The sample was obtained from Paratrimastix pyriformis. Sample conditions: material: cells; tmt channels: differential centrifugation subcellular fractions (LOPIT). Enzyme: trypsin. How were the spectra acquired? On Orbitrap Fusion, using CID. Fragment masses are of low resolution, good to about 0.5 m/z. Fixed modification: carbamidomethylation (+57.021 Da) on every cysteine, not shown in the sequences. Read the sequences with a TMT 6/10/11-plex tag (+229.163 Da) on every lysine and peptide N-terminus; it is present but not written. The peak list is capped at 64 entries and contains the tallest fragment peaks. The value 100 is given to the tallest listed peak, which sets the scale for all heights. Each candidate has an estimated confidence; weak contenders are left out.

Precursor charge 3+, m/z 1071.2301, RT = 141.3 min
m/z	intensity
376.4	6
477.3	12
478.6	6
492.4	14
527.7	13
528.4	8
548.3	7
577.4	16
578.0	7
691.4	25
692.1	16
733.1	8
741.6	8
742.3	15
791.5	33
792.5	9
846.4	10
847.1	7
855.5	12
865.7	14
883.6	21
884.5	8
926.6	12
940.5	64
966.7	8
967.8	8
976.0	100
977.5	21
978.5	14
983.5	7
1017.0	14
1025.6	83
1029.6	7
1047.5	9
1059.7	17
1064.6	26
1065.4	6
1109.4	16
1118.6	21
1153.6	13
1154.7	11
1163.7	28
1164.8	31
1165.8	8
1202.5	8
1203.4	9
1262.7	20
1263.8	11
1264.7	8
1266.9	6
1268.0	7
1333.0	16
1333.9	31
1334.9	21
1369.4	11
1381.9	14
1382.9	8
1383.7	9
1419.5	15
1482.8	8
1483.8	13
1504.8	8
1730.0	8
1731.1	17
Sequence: AVGEMEHAVLDTPEGLAVVSWNEATK (0.99)
Modified residues: only the fixed ones | Formula: C136[13C]8H229N33[15N]2O45S | Mass error: +1.5 ppm | Intensity explained: 45% | Bond coverage: 16 of 25 | From protein: E3 ubiquitin-protein ligase HECTD1 (PAPYR_7289, A0ABQ8UFU3) | Location: 403-428 | Protein's organism: Paratrimastix pyriformis | Measured neutral mass: 3210.668 Da | Order not fixed by the main ion series: A1-E6, L10-D11, P13-G15, N22-E23
Labelled peaks:
376.4  y1
477.3  y2
492.4  b7++
527.7  b8++
548.3  y3
577.4  b9++
691.4  b11++
791.5  y5
792.5  y5 M+1
846.4  b6
865.7  y14++
883.6  b15++
966.7  b17-H2O++
977.5  y6
978.5  y6 M+1
983.5  b7
1047.5  y7-NH3
1064.6  y7
1065.4  y7 M+1
1118.6  b20++
1153.6  b9
1154.7  b9 M+1
1163.7  y8
1262.7  y9
1263.8  y9 M+1
1333.0  b23++
1333.9  y10
1334.9  y10 M+1
1369.4  y23-H2O++
1482.8  b12
1730.0  y14